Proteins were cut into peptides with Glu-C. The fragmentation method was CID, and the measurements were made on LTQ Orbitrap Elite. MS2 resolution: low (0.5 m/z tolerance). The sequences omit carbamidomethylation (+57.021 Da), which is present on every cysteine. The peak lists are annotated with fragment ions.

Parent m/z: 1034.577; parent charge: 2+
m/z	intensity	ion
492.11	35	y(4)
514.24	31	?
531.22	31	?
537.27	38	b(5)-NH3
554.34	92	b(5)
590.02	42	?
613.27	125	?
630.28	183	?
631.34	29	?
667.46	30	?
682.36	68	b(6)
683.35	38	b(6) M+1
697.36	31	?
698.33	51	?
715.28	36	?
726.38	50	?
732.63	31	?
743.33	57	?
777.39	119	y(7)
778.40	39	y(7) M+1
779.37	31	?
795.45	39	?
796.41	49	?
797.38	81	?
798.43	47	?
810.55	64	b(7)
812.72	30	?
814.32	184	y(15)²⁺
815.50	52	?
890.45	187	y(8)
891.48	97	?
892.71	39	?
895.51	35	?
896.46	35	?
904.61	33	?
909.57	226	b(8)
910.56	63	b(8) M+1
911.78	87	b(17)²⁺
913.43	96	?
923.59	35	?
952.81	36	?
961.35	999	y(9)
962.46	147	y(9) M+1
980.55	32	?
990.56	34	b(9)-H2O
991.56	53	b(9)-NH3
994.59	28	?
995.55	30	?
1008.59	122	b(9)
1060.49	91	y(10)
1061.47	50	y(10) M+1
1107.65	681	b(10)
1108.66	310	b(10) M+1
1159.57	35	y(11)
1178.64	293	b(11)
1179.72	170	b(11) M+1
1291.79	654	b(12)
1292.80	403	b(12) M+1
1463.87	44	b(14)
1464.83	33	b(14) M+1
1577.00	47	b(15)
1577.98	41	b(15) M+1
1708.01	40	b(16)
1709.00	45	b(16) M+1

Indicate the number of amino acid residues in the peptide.
The peptide is 19 residues long.

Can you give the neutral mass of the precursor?
The calculation (m/z − 1.00728) × 2 returns 2067.139 Da.

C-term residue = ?
E = glutamate.

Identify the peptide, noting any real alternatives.
LAQQIQKVVVALGDLMNVE, 99%

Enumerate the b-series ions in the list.
b5, b6, b7, b8, b9, b10, b11, b12, b14, b15, b16 and b17.

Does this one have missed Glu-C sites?
No missed cleavages.